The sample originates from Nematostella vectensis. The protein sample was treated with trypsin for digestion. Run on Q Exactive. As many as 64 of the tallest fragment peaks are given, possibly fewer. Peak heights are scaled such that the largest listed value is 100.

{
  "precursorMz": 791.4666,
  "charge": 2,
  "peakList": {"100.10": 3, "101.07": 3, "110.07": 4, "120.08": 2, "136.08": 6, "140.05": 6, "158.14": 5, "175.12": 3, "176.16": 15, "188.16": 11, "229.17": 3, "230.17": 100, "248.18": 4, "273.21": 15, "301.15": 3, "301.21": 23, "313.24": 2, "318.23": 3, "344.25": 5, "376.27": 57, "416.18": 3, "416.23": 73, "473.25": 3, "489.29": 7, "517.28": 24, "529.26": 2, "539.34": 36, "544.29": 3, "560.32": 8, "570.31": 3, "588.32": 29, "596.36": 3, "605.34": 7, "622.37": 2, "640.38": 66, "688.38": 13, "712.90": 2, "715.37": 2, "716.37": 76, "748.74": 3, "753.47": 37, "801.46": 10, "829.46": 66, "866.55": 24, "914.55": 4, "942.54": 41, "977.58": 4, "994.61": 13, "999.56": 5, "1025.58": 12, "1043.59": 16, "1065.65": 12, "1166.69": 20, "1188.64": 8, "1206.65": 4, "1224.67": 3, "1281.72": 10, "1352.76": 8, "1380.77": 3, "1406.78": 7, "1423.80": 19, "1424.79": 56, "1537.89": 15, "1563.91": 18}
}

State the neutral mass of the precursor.
Neutral mass: 1580.919 Da; formula: (m/z − 1.00728) × 2.

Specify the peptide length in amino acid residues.
The peptide is 10 residues long.

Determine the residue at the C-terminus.
K (lysine).

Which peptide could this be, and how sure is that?
[TMT6plex]-ADTAQLITYK[TMT6plex]
Estimated confidence: almost certain

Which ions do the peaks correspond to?
101.07	imm. Q
136.08	imm. Y
230.17	whole tag
273.21	a1
301.15	internal TAQ
301.21	b1
376.27	y1
416.18	internal DTAQ
416.23	b2
489.29	a3
517.28	b3
539.34	y2
560.32	a4
570.31	b4-H2O
588.32	b4
622.37	y3-H2O
640.38	y3
688.38	a5
716.37	b5
753.47	y4
801.46	a6
829.46	b6
866.55	y5
914.55	a7
942.54	b7
977.58	y6-NH3
994.61	y6
1025.58	b8-H2O
1043.59	b8
1065.65	y7
1166.69	y8
1188.64	b9-H2O
1206.65	b9
1281.72	y9

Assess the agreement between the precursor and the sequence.
Against the calculated m/z of 791.4663, the error is +0.4 ppm.

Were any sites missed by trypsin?
No missed sites.

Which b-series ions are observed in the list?
b1, b2, b3, b4, b5, b6, b7, b8 and b9.

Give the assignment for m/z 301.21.
m/z 301.21 is assigned as b1, that is, the first residue (A), charge 1+.